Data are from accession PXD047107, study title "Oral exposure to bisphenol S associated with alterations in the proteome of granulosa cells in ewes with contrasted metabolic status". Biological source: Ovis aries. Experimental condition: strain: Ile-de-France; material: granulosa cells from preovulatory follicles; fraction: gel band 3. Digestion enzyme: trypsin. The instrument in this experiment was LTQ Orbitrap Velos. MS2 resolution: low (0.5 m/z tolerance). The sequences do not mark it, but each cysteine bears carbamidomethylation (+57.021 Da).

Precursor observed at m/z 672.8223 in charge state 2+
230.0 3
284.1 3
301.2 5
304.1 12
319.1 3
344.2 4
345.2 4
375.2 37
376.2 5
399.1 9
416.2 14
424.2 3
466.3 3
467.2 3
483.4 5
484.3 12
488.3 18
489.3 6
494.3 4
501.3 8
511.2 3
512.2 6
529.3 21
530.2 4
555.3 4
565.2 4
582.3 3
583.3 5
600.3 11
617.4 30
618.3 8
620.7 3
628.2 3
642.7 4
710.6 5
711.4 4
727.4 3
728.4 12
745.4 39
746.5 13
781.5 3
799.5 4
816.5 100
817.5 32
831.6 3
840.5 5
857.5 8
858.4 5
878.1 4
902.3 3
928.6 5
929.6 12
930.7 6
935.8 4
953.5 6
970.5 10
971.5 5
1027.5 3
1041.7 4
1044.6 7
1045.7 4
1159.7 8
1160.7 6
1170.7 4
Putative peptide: ANDDIAQEIAER (near certain, 99%)
Modified residues: none
Formula: C54H89N17O23
Theoretical neutral mass: 1343.6317 Da
Matched intensity: 84%
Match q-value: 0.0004
Precursor neutral mass: 1343.630 Da
Order not shown by the fragments: A1-N2
Peak annotations: y2+ at 304.1, y3+ at 375.2, y4+ at 488.3, y5+ at 617.4, y6+ at 745.4, y7+ at 816.5, y8+ at 929.6, y9+ at 1044.6, y10+ at 1159.7, b3+ at 301.2, b4+ at 416.2, b5+ at 529.3, b6+ at 600.3, b7+ at 728.4, b8+ at 857.5, b9+ at 970.5, b10+ at 1041.7, b11+ at 1170.7, y6-H2O+ at 727.4, y7-NH3+ at 799.5, y9-NH3+ at 1027.5, b3-NH3+ at 284.1, b4-NH3+ at 399.1, b5-H2O+ at 511.2, b5-NH3+ at 512.2, b6-H2O+ at 582.3, b6-NH3+ at 583.3, b7-NH3+ at 711.4, b9-NH3+ at 953.5, a5+ at 501.3, y3+ isotope at 376.2, y4+ isotope at 489.3, b5+ isotope at 530.2, y5+ isotope at 618.3, y6+ isotope at 746.5, y7+ isotope at 817.5, b8+ isotope at 858.4, y8+ isotope at 930.7, b9+ isotope at 971.5, y9+ isotope at 1045.7, y10+ isotope at 1160.7